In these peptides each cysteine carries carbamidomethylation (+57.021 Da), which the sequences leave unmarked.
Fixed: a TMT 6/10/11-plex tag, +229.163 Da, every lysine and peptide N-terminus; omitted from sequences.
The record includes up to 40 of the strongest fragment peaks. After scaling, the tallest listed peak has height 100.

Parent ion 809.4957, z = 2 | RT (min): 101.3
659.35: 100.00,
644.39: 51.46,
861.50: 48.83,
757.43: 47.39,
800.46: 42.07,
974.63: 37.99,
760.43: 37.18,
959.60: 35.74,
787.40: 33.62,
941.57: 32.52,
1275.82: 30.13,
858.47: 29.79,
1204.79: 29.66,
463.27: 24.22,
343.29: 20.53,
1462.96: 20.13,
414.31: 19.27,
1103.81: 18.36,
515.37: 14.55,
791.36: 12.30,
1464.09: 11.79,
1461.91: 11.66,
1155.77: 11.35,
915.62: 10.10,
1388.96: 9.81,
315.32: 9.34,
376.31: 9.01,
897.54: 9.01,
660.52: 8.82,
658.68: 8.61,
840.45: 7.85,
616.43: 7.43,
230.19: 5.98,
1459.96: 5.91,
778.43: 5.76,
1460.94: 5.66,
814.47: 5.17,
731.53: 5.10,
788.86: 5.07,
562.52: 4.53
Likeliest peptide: LATELTTPVSK (confident)
Mods: only the fixed ones; Chemical formula: C67[13C]8H130N14[15N]2O22; Monoisotopic mass: 1616.9755 Da; Error: +0.9 ppm; Share of listed intensity explained: 80%; Cleavages seen: 10 of 10; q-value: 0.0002
Fragment assignments: {"y1": 376.31, "y2": 463.27, "y3": 562.52, "y4": 659.35, "y5": 760.43, "y6": 861.50, "y7": 974.63, "y8": 1103.81, "y9": 1204.79, "y10": 1275.82, "b1": 343.29, "b2": 414.31, "b3": 515.37, "b4": 644.39, "b5": 757.43, "b6": 858.47, "b7": 959.60, "b9": 1155.77, "b6-H2O": 840.45, "b7-H2O": 941.57, "a1": 315.32, "a4": 616.43, "precursor-H2O(2+)": 800.46, "y4 13C": 660.52}

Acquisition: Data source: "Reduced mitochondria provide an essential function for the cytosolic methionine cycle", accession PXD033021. Material from Paratrimastix pyriformis was analysed. Sample details: material: cells; tmt channels: differential centrifugation subcellular fractions (LOPIT). The digesting enzyme was trypsin. The peptide ions were fragmented by CID; the mass spectrometer was Orbitrap Fusion. Low-resolution MS/MS; allow 0.5 m/z on fragment masses.